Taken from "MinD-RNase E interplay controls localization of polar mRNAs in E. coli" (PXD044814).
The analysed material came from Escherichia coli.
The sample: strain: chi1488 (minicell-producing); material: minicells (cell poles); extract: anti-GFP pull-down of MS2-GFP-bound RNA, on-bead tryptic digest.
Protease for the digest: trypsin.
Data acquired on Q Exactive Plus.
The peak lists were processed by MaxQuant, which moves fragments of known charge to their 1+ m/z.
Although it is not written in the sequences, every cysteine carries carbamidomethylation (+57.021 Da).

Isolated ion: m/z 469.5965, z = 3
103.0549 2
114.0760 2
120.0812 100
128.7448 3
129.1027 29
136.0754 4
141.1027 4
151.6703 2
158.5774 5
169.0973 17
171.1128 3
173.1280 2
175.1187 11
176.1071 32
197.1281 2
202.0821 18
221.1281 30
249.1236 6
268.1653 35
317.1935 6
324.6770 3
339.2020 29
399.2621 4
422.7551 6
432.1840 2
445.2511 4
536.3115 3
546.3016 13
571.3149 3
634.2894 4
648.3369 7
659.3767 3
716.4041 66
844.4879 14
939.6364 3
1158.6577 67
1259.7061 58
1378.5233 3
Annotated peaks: y1 +R at 175.1187, y3 +AA at 317.1935, y4 +Q at 445.2511, y5 +T at 546.3016, y6 +L at 659.3767, y7 +G at 716.4041, y8 +K at 844.4879, y8(2+) at 422.7551, y10(2+) +NI at 536.3115, y11 +S at 1158.6577, y12 +T at 1259.7061, b2 +FT at 249.1236, y11-17(2+) at 571.3149, b4-18 at 432.1840, a2 at 221.1281, int GL at 171.1128, int SN at 202.0821, F immonium at 120.0812
Potential peptides:
1) FTSNIKGLTQAAR	0.99
Chemical formula: C61H103N19O19; Calculated monoisotopic mass: 1405.7678 Da; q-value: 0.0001; Protein match: Flagellin (fliC, P04949); Protein positions: 54-66; Species: Escherichia coli; Residues whose order the peaks leave open: N4-I5